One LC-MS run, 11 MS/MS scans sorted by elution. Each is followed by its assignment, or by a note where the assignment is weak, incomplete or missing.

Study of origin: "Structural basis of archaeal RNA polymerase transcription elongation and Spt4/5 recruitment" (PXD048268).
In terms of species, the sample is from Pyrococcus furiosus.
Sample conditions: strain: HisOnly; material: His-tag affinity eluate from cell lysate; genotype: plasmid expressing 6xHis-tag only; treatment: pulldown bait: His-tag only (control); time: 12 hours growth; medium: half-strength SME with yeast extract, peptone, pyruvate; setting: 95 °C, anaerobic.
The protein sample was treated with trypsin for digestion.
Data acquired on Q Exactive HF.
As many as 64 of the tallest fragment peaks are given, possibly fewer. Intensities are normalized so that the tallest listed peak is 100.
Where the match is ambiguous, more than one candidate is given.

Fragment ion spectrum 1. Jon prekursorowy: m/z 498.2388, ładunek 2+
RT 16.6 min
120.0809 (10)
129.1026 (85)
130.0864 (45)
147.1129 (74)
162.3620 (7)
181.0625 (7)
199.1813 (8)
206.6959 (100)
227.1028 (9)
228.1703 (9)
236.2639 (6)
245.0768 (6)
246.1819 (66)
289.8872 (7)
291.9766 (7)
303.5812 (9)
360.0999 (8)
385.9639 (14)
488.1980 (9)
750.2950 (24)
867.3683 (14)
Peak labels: 147.1129 -> y1 +K | 246.1819 -> y2 +V | 867.3683 -> y7 | 488.1980 -> b4 | 750.2950 -> b6 +FD | 129.1026 -> y1-H2O | 130.0864 -> y1-NH3 | 228.1703 -> y2-H2O | 227.1028 -> b2-NH3 | 245.0768 -> int DE | 120.0809 -> F immonium
ID: KDEDFDVK
Estimated confidence: 0.99
Monoisotopic mass: 994.4607 Da; Share of listed intensity explained: 67%; Bond coverage: 4 of 7; Species: Pyrococcus furiosus

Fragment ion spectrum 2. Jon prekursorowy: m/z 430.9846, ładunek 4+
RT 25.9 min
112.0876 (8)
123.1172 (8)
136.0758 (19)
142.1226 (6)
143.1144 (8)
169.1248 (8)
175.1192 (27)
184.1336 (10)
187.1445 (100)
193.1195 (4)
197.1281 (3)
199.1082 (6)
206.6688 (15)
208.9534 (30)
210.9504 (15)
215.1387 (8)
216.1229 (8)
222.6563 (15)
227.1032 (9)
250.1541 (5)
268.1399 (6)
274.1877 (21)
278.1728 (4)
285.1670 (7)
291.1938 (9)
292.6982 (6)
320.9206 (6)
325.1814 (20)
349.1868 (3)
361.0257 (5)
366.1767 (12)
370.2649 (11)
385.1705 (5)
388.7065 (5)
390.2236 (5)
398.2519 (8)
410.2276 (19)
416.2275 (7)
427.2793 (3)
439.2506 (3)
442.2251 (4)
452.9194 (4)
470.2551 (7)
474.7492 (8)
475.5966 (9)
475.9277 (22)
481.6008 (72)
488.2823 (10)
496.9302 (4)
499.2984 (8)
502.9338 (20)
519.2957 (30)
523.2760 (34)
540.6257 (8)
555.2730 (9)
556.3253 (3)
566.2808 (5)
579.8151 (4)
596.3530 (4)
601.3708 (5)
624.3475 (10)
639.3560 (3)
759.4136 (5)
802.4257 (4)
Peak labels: 175.1192 -> y1 +R | 222.6563 -> y3^2+ +LR | 442.2251 -> y6^2+ +YM[Oxidation]E | 555.2730 -> y8^2+ +PE | 502.9338 -> y11^3+ +QRI | 540.6257 -> y12^3+ +L | 215.1387 -> b2 +TL | 499.2984 -> b4 +QR | 250.1541 -> b4^2+ | 427.2793 -> y3-NH3 | 556.3253 -> y4-NH3 | 278.1728 -> y4-H2O^2+ | 410.2276 -> y6-CH4SO^2+ | 523.2760 -> y8-CH4SO^2+ | 197.1281 -> b2-H2O | 325.1814 -> b3-H2O | 566.2808 -> b9-NH3^2+ | 187.1445 -> a2 | 398.2519 -> int LQR | 112.0876 -> R-NH3 immonium | 136.0758 -> Y immonium
ID: TLQRIPEYM[Oxidation]ELRR
Estimated confidence: 0.99
Monoisotopic mass: 1719.9090 Da; Share of listed intensity explained: 43%; Bond coverage: 7 of 12; Species: Pyrococcus furiosus

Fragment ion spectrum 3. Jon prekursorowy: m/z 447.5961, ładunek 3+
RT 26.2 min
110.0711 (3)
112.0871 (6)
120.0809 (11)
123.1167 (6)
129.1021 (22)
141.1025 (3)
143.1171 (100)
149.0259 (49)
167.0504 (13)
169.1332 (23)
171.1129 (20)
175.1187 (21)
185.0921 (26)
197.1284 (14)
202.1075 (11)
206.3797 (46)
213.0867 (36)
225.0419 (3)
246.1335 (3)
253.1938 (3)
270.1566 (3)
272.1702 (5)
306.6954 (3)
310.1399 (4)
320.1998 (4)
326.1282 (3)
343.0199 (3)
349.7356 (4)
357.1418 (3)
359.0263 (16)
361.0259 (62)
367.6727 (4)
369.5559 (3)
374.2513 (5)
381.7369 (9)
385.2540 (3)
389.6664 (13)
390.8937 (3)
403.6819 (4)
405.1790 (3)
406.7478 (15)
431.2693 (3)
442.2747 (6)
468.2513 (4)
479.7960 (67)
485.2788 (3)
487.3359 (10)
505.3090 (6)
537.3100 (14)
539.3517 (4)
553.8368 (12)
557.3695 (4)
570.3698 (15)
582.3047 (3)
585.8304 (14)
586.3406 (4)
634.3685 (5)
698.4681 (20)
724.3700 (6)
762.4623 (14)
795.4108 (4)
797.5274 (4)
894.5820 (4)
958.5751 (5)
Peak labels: 175.1187 -> y1 +R | 374.2513 -> y3 +AK | 487.3359 -> y4 +I | 634.3685 -> y5 +M[Oxidation] | 762.4623 -> y6 +K | 381.7369 -> y6^2+ | 431.2693 -> y7^2+ +V | 958.5751 -> y8 +P | 479.7960 -> y8^2+ | 537.3100 -> y9^2+ +D | 585.8304 -> y10^2+ +P | 390.8937 -> y10^3+ | 171.1129 -> b2 +GL | 570.3698 -> y5-CH4SO | 698.4681 -> y6-CH4SO | 349.7356 -> y6-CH4SO^2+ | 894.5820 -> y8-CH4SO | 505.3090 -> y9-CH4SO^2+ | 553.8368 -> y10-CH4SO^2+ | 143.1171 -> a2 | 310.1399 -> int PDP | 112.0871 -> R-NH3 immonium
ID: GLPDPVKM[Oxidation]IAKR
Estimated confidence: 0.99
Monoisotopic mass: 1339.7646 Da; Share of listed intensity explained: 44%; Bond coverage: 9 of 11; Species: Pyrococcus furiosus

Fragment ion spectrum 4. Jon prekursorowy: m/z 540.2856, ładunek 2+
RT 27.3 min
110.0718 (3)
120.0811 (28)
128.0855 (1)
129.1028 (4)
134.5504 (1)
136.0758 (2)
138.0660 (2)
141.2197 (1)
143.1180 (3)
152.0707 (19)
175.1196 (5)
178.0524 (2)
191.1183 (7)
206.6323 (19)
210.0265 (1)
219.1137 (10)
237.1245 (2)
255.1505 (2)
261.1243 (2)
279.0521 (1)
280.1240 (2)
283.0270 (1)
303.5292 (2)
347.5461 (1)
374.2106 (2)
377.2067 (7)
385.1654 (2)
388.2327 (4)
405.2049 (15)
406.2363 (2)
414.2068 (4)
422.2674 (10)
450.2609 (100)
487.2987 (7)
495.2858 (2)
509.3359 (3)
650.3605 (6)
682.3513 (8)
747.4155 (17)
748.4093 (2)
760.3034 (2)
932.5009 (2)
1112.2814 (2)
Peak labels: 175.1196 -> y1 +R | 388.2327 -> y4 +AAA | 487.2987 -> y5 +V | 650.3605 -> y6 +Y | 747.4155 -> y7 +P | 374.2106 -> y7^2+ | 932.5009 -> y9 +AN | 219.1137 -> b2 +FA | 191.1183 -> a2 | 120.0811 -> F immonium | 136.0758 -> Y immonium
ID: FANPYVAAAR
Estimated confidence: 0.99
Monoisotopic mass: 1078.5560 Da; Share of listed intensity explained: 28%; Bond coverage: 7 of 9; Species: Pyrococcus furiosus

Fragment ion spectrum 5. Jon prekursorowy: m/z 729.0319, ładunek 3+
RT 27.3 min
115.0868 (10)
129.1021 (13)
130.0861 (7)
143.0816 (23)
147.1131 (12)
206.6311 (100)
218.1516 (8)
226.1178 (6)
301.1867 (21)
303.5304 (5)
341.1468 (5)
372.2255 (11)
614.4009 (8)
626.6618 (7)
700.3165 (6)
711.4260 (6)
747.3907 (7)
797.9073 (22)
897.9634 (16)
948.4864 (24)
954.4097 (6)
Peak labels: 147.1131 -> y1 +K | 218.1516 -> y2 +A | 747.3907 -> y13^2+ | 797.9073 -> y14^2+ +T | 897.9634 -> y16^2+ +SI | 143.0816 -> b2 +AA | 948.4864 -> b10 | 129.1021 -> y1-H2O | 130.0861 -> y1-NH3 | 226.1178 -> b3-CH4SO | 115.0868 -> a2
ID: AAM[Oxidation]TSITGKAAEEEREYLAK
Estimated confidence: 0.90
Monoisotopic mass: 2184.0732 Da; Share of listed intensity explained: 46%; Bond coverage: 7 of 19; Species: Pyrococcus furiosus

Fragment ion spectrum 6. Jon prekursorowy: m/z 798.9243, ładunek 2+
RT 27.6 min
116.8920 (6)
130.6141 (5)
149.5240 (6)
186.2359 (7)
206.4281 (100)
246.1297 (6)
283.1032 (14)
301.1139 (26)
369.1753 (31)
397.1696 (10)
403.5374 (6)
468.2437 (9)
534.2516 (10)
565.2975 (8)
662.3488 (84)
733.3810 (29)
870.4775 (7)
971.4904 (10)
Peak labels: 468.2437 -> y4 | 565.2975 -> y5 +P | 662.3488 -> y6 +P | 733.3810 -> y7 +A | 971.4904 -> y9 +TH | 301.1139 -> b3 +QGD | 283.1032 -> b3-H2O | 397.1696 -> b4-NH3
ID: QGDIVLTHAPPYGTK
Estimated confidence: 0.90
Monoisotopic mass: 1595.8308 Da; Share of listed intensity explained: 51%; Bond coverage: 6 of 14; Species: Pyrococcus furiosus

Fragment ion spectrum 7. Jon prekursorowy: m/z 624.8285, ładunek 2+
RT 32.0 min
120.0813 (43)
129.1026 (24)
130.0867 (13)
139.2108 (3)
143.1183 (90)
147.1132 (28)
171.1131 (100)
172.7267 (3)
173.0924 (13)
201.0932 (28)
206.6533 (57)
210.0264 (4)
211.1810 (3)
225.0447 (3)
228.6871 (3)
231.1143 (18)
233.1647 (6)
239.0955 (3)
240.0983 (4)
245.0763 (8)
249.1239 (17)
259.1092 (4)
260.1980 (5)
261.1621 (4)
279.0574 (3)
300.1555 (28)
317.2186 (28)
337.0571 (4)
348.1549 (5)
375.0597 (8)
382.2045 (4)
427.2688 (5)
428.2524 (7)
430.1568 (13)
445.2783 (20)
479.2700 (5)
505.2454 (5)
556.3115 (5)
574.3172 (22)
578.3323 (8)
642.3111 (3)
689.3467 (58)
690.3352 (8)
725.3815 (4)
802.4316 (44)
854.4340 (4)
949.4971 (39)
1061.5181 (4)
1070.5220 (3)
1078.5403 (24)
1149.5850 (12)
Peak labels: 147.1132 -> y1 +K | 260.1980 -> y2 +I | 317.2186 -> y3 +G | 445.2783 -> y4 +Q | 574.3172 -> y5 +E | 689.3467 -> y6 +D | 802.4316 -> y7 +L | 949.4971 -> y8 +F | 1078.5403 -> y9 +E | 1149.5850 -> y10 +A | 171.1131 -> b2 +VA | 300.1555 -> b3 +E | 129.1026 -> y1-H2O | 130.0867 -> y1-NH3 | 427.2688 -> y4-H2O | 428.2524 -> y4-NH3 | 556.3115 -> y5-H2O | 1061.5181 -> y9-NH3 | 143.1183 -> a2 | 233.1647 -> int FL-CO | 245.0763 -> int DE | 261.1621 -> int FL | 348.1549 -> int AEF | 430.1568 -> int DEQG | 120.0813 -> F immonium
ID: VAEFLDEQGIK
Estimated confidence: 0.99
Monoisotopic mass: 1247.6398 Da; Share of listed intensity explained: 74%; Bond coverage: 10 of 10; Species: Pyrococcus furiosus

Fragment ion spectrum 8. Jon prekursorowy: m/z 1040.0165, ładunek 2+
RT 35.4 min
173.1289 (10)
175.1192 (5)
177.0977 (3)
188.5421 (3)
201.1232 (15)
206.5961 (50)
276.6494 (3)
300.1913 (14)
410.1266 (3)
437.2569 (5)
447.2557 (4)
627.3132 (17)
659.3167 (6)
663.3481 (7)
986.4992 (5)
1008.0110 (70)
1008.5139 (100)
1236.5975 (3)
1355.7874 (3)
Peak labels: 175.1192 -> y1 +R | 437.2569 -> y3 +VY | 663.3481 -> y5 +PE | 659.3167 -> y10^2+ | 201.1232 -> b2 +TV | 300.1913 -> b3 +V | 447.2557 -> b4 +F | 627.3132 -> y10-CH4SO^2+ | 173.1289 -> a2 | 1008.0110 -> precursor-CH4SO^2+ | 1008.5139 -> precursor-CH4SO^2+ M+1
ID: TVVFISDYSM[Oxidation]TRPEVYR
Estimated confidence: 0.90
Monoisotopic mass: 2078.0143 Da; Share of listed intensity explained: 78%; Bond coverage: 7 of 16; Species: Pyrococcus furiosus

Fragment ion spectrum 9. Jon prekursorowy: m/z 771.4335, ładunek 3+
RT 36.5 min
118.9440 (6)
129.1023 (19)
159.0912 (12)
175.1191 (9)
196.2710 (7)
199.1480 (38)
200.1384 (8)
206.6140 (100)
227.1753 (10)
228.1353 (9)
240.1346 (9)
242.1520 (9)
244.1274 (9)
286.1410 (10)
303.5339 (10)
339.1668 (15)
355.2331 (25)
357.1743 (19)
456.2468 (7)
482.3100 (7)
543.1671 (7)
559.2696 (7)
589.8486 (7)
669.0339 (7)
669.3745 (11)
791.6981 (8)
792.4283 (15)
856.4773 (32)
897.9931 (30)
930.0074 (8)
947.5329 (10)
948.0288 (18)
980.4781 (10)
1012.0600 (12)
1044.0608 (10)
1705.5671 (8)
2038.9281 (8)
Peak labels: 175.1191 -> y1 +R | 482.3100 -> y4 +PPL | 589.8486 -> y10^2+ | 792.4283 -> y13^2+ +EFE | 856.4773 -> y14^2+ +K | 930.0074 -> y15^2+ +M[Oxidation] | 227.1753 -> b2 +II | 355.2331 -> b3 +Q | 897.9931 -> y15-CH4SO^2+
ID: IIQVM[Oxidation]KEFEGEIIQRPPLR
Estimated confidence: 0.90
Monoisotopic mass: 2311.2722 Da; Share of listed intensity explained: 27%; Bond coverage: 8 of 18; Species: Pyrococcus furiosus

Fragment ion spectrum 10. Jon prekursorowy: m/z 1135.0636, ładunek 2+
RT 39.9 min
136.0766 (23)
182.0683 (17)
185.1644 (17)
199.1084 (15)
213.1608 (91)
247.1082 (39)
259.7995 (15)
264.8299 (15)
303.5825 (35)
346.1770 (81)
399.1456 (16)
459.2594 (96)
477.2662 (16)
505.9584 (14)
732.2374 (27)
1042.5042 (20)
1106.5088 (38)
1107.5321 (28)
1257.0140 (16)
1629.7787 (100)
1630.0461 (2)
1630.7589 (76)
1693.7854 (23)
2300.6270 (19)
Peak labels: 1106.5088 -> y10 | 1693.7854 -> y15 | 213.1608 -> b2 +LV | 477.2662 -> b4 +YT | 1629.7787 -> y15-CH4SO | 459.2594 -> b4-H2O | 185.1644 -> a2 | 346.1770 -> int PTF | 136.0766 -> Y immonium
ID: LVYTVPTFQNPAGVTM[Oxidation]TEER
Estimated confidence: 0.60
Also possible: none of these (0.40)

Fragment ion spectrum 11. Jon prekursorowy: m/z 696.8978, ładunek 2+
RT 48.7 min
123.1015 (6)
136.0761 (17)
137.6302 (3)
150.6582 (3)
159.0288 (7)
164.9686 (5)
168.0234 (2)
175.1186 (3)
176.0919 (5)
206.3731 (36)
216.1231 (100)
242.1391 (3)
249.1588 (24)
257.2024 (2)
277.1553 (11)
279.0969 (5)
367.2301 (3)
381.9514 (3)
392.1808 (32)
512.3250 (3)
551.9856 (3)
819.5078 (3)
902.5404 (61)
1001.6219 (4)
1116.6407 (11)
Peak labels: 175.1186 -> y1 +R | 902.5404 -> y8 | 1001.6219 -> y9 +V | 1116.6407 -> y10 +D | 277.1553 -> b2 +IY | 392.1808 -> b3 +D | 249.1588 -> a2 | 279.0969 -> int YD | 136.0761 -> Y immonium
ID: IYDVPLGVITFR
Estimated confidence: 0.90
Monoisotopic mass: 1391.7813 Da; Share of listed intensity explained: 47%; Bond coverage: 4 of 11